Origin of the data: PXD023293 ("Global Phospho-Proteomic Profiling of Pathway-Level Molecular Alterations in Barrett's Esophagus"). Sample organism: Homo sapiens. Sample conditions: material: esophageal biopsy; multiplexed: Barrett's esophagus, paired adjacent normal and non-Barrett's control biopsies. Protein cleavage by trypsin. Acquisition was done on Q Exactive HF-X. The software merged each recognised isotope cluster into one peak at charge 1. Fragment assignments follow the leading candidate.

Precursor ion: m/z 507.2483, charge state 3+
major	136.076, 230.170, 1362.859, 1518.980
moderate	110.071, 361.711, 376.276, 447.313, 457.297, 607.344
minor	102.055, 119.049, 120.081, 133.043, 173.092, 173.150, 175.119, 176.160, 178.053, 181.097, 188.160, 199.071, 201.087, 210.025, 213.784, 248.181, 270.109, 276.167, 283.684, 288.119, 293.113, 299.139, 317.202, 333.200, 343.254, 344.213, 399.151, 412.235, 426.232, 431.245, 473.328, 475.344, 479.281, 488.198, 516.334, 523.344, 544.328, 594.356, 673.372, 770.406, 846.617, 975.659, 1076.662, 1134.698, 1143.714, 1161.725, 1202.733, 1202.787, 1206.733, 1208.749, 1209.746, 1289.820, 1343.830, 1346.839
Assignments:
ion	m/z
y1 +K(tmt)	376.276
y2 +A	447.313
y3 +C(cam)	607.344
y4 +Y	770.406
b2 +AE	201.087
b5 +DTA	488.198
b4-H2O	399.151
a2	173.092
a3	288.119
immonium E	102.055
immonium C(cam)	133.043
immonium Y	136.076
whole tag	230.170
Best candidate: AEDTAVYYC(cam)AK(tmt)
Assignment confidence: 0.99
Close rivals: none in contention
Modified residues: carbamidomethylation on C9 and a TMT 6/10/11-plex tag on K11 | Matched intensity: 29% | Bonds covered: 6 of 10 | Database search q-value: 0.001 | Precursor neutral mass: 1518.723 Da